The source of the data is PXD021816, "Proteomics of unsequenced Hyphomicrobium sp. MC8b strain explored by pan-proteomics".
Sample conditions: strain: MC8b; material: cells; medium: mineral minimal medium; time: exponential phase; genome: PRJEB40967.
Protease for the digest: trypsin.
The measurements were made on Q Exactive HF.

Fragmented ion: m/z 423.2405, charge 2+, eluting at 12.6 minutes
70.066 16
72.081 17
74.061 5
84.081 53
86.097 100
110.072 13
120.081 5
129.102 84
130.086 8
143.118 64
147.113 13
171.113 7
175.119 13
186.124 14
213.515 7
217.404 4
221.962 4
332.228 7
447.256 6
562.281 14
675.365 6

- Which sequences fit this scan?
  GLIDDGKK
Confidence: very strong, 99%

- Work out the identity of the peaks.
  86.097 immonium L/I, 129.102 y1-H2O, 143.118 a2, 84.081 immonium K-NH3, 186.124 int. GK, 562.281 y5, 147.113 y1, 130.086 y1-NH3, 171.113 b2, 332.228 y3, 675.365 y6, 447.256 y4

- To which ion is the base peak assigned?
  The peak at m/z 86.097 is assigned to immonium L/I, which represents the immonium ion of leucine or isoleucine.